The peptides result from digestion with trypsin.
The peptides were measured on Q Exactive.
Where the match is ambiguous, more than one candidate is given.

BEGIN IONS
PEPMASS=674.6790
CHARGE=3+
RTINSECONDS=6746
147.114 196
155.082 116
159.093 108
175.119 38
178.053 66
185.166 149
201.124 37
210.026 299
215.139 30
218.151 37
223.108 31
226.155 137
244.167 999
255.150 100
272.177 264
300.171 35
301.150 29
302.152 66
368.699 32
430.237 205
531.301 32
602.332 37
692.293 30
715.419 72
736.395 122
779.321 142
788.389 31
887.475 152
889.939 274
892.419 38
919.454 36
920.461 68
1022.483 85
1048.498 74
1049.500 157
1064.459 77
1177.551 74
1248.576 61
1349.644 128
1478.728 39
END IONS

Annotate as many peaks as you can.
y1 +K 147.114 | y2 +P 244.167 | y7 788.389 | y9 +SF 1022.483 | b2 +GP 155.082 | b3 +F 302.152 | b5 +KT 531.301 | b6 +A 602.332 | b7 +L 715.419 | b9 +GD 887.475 | b14 1478.728 | b17(2+) +KGD 889.939 | y2-H2O 226.155 | int(IS) 201.124 | int(KGD) 301.150

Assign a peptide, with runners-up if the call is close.
GPFKTALGDISFDEKGDPK
Est. probability: 99%

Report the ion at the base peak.
The peak at m/z 244.167 is assigned to y2, which represents the last 2 residues (PK), charge 1+.

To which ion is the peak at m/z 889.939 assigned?
m/z 889.939 corresponds to b17(2+), i.e. the first 17 residues (GPFKTALGDISFDEKGD), charge 2+.

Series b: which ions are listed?
b2, b3, b5, b6, b7, b9, b14 and b17.